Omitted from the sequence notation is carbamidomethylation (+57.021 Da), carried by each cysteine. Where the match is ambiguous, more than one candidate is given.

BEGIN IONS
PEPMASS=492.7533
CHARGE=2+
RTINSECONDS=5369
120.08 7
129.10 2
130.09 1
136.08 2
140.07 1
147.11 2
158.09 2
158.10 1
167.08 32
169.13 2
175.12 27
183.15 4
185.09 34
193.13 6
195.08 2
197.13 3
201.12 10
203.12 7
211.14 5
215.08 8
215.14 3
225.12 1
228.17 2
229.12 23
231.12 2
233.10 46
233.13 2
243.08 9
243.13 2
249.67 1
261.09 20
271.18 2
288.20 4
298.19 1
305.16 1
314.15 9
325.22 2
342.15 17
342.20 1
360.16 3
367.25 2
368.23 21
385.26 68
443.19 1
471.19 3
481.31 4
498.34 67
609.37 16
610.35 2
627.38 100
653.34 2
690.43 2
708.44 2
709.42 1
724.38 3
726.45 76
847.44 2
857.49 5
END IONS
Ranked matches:
- M(ox)LASMIFR [unlikely, 35%]
Neutral mass: 983.492 Da
Interpreted peaks: 120.08 is immonium F; 158.09 is y1-NH3; 175.12 is y1; 197.13 is b2-CH4SO; 233.13 is a2; 305.16 is y2-NH3; 314.15 is b3-H2O; 653.34 is y5; 724.38 is y6

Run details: In terms of species, the sample is from Homo sapiens. The study asks how acute myeloid leukemia cells become resistant to venetoclax and gilteritinib, with RAS pathway stimulation as the suspected cause. Kinome profiling by multiplexed kinase inhibitor bead enrichment compared MOLM-14 cells with wild type or G12C-mutant NRAS, either treatment-naive or venetoclax resistant. Conditions of this sample: strain: MOLM-14; material: cells; genotype: NRAS G12C; extract: multiplexed kinase inhibitor bead enrichment. The digest was prepared with trypsin. Note that the data were acquired on Q Exactive HF with HCD fragmentation.